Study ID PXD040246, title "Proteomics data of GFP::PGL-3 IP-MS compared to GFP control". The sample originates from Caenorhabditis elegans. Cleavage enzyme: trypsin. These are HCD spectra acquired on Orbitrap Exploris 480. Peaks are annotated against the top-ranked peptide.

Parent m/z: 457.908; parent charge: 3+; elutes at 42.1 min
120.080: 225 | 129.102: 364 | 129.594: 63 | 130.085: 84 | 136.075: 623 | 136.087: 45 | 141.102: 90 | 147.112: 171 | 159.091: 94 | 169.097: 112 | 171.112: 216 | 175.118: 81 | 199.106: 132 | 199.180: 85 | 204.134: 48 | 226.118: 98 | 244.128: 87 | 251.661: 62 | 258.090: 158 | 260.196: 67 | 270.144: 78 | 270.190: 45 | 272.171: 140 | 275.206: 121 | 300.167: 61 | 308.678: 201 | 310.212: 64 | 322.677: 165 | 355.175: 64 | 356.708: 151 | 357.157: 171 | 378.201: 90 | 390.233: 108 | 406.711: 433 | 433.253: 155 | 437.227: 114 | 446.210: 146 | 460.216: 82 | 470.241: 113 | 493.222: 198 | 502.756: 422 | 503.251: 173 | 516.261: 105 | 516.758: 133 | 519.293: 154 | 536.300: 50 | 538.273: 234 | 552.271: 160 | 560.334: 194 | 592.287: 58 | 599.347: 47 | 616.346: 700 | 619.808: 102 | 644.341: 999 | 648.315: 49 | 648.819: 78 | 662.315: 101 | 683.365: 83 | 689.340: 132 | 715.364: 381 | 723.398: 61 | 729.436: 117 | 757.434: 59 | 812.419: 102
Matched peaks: 120.080 [F immonium]; 129.102 [y(1)-H2O]; 130.085 [y(1)-NH3]; 147.112 [y(1)]; 159.091 [W immonium]; 204.134 [y(2)]; 272.171 [a(2)]; 300.167 [b(2)]; 378.201 [y(4)]; 437.227 [b(3)]; 493.222 [y(5)]; 536.300 [b(4)]; 592.287 [y(6)]; 683.365 [b(5)]; 689.340 [y(7)]
Hits:
1) WIHVFPVDSSGK | very high, 99%
Theoretical neutral mass: 1370.6983 Da
Intensity explained: 19%
Backbone bonds with an ion: 9 of 11
Protein: DEP domain-containing protein (depd-5, A0ACB1G5X2)
Location: 825-836
Taxon: Caenorhabditis elegans